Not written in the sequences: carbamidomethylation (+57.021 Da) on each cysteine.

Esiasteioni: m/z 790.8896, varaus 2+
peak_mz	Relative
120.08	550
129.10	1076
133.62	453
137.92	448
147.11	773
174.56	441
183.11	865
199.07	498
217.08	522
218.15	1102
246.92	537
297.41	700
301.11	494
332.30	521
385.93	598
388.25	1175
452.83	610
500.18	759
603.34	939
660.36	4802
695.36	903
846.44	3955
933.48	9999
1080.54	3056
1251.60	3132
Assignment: LSEGNFSWGSQGIAK (secure, 99%)
Modifications: none
Molecular formula: C70H105N19O23
Monoisotopic mass: 1579.7631 Da
Explained intensity: 83%
Backbone bonds with an ion: 9 of 14
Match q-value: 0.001
Protein: 40S ribosomal protein S8 (GSPATT00000161001, Q6BFN7)
Residues: 62-76
Peak annotations:
* 120.08 = immonium F
* 129.10 = y1-H2O
* 147.11 = y1
* 183.11 = b2-H2O
* 199.07 = internal SE-H2O
* 217.08 = internal SE
* 218.15 = y2
* 388.25 = y4
* 603.34 = y6
* 660.36 = y7
* 846.44 = y8
* 933.48 = y9
* 1080.54 = y10
* 1251.60 = y12

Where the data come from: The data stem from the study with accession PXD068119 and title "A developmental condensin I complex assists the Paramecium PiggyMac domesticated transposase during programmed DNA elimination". The biological source of the sample is Paramecium tetraurelia. The digest was prepared with trypsin. Instrument used: timsTOF Pro 2.